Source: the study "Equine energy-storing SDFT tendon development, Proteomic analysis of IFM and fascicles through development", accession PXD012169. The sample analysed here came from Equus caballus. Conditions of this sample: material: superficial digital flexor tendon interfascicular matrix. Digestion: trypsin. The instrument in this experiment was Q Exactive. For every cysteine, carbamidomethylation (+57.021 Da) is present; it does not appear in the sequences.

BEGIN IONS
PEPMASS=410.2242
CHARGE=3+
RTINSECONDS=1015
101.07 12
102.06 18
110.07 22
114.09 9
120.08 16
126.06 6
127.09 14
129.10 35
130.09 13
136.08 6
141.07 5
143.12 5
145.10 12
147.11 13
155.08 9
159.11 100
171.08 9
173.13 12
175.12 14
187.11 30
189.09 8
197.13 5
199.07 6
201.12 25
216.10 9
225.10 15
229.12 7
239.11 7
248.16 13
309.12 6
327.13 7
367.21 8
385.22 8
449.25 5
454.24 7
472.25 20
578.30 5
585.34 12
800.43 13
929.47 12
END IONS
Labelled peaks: imm. Q = 101.07; imm. E = 102.06; imm. H = 110.07; y1-H2O = 129.10; y1-NH3 = 130.09; y1 = 147.11; a2 = 173.13; b2 = 201.12; y2 = 248.16; y3-H2O = 367.21; y3 = 385.22; y4-H2O = 454.24; y4 = 472.25; y5 = 585.34; y7 = 800.43; y8 = 929.47
Proposed peptide: ISVESQISHTK
How sure: confident, 99%
Not ruled out: none close
Elemental formula: C52H89N15O19 | Calculated monoisotopic mass: 1227.6459 Da | Error: +3.9 ppm | Share of listed intensity explained: 44% | Bonds covered: 8 of 10 | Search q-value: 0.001 | Protein: Laminin subunit alpha-5 (LAMA5, F7BXV9) | Species: Equus caballus